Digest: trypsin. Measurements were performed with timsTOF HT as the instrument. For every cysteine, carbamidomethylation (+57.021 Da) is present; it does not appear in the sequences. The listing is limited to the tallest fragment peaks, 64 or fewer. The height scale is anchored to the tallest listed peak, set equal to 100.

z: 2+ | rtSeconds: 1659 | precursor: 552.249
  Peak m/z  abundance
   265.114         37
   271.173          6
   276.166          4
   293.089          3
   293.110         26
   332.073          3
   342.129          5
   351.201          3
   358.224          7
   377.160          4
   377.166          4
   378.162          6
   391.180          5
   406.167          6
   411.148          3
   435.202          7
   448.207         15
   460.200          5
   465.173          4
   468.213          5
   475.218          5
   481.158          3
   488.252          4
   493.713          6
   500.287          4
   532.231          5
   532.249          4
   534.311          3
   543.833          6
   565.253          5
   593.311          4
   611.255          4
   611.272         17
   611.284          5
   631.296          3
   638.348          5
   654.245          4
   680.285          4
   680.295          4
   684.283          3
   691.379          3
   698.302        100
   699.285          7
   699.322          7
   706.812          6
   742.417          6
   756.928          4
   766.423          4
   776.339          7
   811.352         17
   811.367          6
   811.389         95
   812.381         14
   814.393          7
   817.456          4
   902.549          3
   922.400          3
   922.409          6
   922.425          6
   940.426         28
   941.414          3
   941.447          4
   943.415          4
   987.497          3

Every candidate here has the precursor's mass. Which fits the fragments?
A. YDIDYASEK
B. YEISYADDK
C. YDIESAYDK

Choice B (YEISYADDK).

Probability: 0.99
Marked peaks: a2 at 265.114 | b2 at 293.110 | y3 at 377.166 | y4 at 448.207 | b4-H2O at 475.218 | y5 at 611.272 | y6-H2O at 680.285 | y6 at 698.302 | y7 at 811.389 | y8-H2O at 922.409 | y8 at 940.426